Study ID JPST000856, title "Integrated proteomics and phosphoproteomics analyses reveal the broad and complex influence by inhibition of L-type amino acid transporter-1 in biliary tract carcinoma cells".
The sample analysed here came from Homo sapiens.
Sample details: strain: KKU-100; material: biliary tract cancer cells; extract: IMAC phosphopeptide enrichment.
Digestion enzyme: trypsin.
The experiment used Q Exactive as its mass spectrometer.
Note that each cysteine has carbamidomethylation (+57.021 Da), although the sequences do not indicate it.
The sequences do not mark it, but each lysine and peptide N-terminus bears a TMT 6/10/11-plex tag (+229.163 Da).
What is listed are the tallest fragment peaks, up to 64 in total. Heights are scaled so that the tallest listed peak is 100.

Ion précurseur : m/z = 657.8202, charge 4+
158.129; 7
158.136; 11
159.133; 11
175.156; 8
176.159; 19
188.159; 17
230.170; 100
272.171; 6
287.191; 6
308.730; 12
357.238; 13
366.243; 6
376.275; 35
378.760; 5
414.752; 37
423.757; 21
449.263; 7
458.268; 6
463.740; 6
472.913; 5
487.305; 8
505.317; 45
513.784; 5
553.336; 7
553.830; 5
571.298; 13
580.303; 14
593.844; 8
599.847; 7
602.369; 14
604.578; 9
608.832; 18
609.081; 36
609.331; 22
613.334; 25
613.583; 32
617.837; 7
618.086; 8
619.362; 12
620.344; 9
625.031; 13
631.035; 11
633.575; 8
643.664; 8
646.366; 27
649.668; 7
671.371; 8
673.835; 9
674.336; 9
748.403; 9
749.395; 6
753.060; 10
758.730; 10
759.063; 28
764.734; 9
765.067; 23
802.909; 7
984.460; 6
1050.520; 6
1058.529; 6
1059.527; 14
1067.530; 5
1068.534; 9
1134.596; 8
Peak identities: 376.28: y1, 505.32: y2, 619.36: y3, 748.40: y4, 553.34: y5++, 646.37: y7++, 287.19: b1, 463.74: b4++, 487.31: y2-H2O, 802.91: y10-H3PO4++, 357.24: b3-H3PO4++, 414.75: b4-H3PO4++, 230.17: tag ion
Match: GKS(+79.97)DS(+79.97)EDGEKENEK
Confidence: 99%
Explained intensity: 35%; Backbone bonds with an ion: 8 of 13; Protein match: AP-3 complex subunit beta-1 (AP3B1, O00203); Residues: 748-761; Species: Homo sapiens; Order taken from the database: K2-D4, S5-D7, G8-E9